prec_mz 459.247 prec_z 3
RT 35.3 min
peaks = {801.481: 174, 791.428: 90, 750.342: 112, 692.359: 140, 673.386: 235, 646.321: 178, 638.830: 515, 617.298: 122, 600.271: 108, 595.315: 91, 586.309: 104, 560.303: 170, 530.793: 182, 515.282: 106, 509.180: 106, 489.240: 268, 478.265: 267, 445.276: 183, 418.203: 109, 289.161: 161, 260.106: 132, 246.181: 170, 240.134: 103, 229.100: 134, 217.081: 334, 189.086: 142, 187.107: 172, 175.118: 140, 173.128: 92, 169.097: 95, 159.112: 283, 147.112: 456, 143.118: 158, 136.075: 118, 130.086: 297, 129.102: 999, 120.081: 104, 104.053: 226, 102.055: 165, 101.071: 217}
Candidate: VSEMQKLDAQVK
Confidence: confident
Mods: none; Monoisotopic mass: 1374.7177 Da; Protein match: Dolichyl-diphosphooligosaccharide--protein glycosyltransferase subunit 1 (RPN1, P04843); Protein positions: 548-559; Taxon: Homo sapiens
Peak identities:
- 147.11: y_1 +K
- 246.18: y_2 +V
- 445.28: y_4 +AQ
- 560.30: y_5 +D
- 673.39: y_6 +L
- 801.48: y_7 +K
- 530.79: y_9++ +MQ
- 595.32: y_10++ +E
- 638.83: y_11++ +S
- 187.11: b_2 +VS
- 129.10: y_1-H2O
- 130.09: y_1-NH3
- 586.31: y_10-H2O++
- 169.10: b_2-H2O
- 159.11: a_2
- 189.09: internal-SE-CO
- 217.08: internal-SE
- 260.11: internal-MQ
- 101.07: imm Q
- 102.06: imm E
- 104.05: imm M

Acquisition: Organism: Homo sapiens. Experimental condition: method: strong cation exchange fractionation; extract: strong cation exchange peptide fraction; fraction: SCX fraction 5. Protease: trypsin. The fragmentation method was HCD.